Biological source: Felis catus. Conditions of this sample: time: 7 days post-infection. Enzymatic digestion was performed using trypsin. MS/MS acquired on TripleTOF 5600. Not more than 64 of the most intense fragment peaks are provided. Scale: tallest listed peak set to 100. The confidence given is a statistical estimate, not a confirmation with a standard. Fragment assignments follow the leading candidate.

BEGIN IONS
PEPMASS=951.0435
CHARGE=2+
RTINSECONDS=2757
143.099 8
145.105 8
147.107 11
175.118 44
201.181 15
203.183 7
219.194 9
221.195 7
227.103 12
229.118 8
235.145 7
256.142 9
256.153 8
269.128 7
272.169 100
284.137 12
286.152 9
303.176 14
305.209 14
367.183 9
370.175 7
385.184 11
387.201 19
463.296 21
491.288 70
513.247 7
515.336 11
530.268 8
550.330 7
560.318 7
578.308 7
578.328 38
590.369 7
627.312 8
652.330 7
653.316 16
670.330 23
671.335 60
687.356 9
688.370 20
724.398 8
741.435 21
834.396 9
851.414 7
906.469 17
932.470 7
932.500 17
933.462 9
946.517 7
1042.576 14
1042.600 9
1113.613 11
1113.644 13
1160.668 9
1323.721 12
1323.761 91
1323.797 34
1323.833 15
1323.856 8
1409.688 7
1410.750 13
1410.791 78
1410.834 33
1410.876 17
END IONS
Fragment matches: [(175.12, "y1"), (303.18, "y2"), (515.34, "y4"), (741.44, "y6"), (1042.60, "y9"), (1113.61, "y10"), (1323.76, "y12"), (1410.79, "y13"), (491.29, "b1"), (578.33, "b2"), (946.52, "b6"), (1160.67, "b8"), (286.15, "y2-17"), (724.40, "y6-17"), (560.32, "b2-18"), (463.30, "a1"), (550.33, "a2")]
Assignment: [iTRAQ8plex]-WSPIASTLPELVQR
Chance of being right: 99%
PTMs: an iTRAQ 8-plex tag on the N-terminus
Chemical formula: C80[13C]7H141N22[15N]O24
Cleavages seen: 9 of 13
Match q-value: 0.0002